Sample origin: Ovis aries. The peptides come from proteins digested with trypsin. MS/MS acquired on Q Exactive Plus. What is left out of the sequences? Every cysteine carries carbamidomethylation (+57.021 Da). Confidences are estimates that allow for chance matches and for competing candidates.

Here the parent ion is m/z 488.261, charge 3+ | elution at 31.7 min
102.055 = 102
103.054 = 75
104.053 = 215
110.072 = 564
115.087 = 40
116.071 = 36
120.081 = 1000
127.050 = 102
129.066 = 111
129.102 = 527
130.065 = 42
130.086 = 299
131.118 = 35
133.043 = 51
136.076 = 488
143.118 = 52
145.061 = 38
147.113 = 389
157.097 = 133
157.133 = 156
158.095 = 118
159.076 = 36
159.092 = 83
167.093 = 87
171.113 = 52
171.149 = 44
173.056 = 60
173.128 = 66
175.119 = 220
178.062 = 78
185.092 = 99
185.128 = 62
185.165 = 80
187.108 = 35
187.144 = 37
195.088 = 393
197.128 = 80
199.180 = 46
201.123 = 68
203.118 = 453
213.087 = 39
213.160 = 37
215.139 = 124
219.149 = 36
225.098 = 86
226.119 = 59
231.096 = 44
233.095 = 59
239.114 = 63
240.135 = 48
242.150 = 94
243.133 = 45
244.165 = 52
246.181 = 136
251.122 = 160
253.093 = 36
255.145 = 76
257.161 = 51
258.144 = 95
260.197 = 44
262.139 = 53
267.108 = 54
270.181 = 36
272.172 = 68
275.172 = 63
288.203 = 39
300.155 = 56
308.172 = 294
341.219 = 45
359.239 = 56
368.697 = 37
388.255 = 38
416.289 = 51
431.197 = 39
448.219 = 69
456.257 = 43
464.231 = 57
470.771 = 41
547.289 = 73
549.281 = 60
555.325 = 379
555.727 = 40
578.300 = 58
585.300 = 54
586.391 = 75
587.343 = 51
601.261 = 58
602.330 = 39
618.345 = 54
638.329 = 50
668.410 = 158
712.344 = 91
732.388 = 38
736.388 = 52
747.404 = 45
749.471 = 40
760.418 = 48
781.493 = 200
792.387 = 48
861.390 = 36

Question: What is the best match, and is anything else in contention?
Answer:
  SPQTHYYAVAVVK 99%

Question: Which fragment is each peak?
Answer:
ion	m/z
y1	147.11
y2	246.18
y3^2+	173.13
y4	416.29
y6	586.39
b2	185.09
y1-H2O	129.10
y1-NH3	130.09
a2	157.10
int. AVA	242.15
int. VAV	270.18
int. AVAV	341.22
Imm-H	110.07
Imm-Y	136.08

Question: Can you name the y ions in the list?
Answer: y1, y2, y3, y4 and y6.

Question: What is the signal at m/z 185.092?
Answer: mz=185.092; ion=b2; description=the first 2 residues (SP), charge 1+